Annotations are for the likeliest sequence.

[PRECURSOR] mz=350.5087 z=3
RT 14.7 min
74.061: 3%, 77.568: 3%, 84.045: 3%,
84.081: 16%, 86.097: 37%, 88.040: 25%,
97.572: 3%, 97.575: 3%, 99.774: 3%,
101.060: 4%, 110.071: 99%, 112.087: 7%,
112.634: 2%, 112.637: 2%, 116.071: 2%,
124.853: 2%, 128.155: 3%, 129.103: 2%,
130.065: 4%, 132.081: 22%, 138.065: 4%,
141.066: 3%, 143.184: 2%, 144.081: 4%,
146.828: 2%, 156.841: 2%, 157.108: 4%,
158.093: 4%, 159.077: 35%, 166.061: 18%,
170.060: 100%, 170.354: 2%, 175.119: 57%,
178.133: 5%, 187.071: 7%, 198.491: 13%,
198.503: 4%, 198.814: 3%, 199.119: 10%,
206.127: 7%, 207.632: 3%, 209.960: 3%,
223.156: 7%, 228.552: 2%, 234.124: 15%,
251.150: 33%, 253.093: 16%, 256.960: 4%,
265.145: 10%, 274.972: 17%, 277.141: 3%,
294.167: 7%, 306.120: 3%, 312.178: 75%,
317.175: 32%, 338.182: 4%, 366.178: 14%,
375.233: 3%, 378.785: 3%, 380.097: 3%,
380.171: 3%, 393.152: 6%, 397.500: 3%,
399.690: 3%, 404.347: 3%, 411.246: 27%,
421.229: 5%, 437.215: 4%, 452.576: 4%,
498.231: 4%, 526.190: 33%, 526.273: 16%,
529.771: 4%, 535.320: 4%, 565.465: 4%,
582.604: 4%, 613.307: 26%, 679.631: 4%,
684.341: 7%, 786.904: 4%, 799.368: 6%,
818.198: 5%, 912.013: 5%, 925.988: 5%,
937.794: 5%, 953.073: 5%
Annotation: 175.12 -> y(1) +R | 312.18 -> y(2) +H | 411.25 -> y(3) +V | 206.13 -> y(3)++ | 526.27 -> y(4) +D | 613.31 -> y(5) +S | 684.34 -> y(6) +A | 799.37 -> y(7) +D | 251.15 -> b(2) +LH | 366.18 -> b(3) +D | 437.22 -> b(4) +A | 157.11 -> y(1)-H2O | 158.09 -> y(1)-NH3 | 294.17 -> y(2)-H2O | 223.16 -> a(2) | 338.18 -> a(3) | 141.07 -> int AS-H2O | 159.08 -> int AS | 187.07 -> int DA | 253.09 -> int HD | 86.10 -> imm. L/I | 88.04 -> imm. D | 110.07 -> imm. H | 112.09 -> imm. R-NH3
Peptide candidates:
1. LHDASDVHR (99%)
Chemical formula: C43H68N16O15 | Bond coverage: 7 of 8 | Taxon: Schistosoma mansoni | Order taken from the database: L1-H2

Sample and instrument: The sample comes from Schistosoma mansoni. Sample details: material: esophageal fragment; time: adult, 45 days after mouse infection. The proteins were cleaved with trypsin.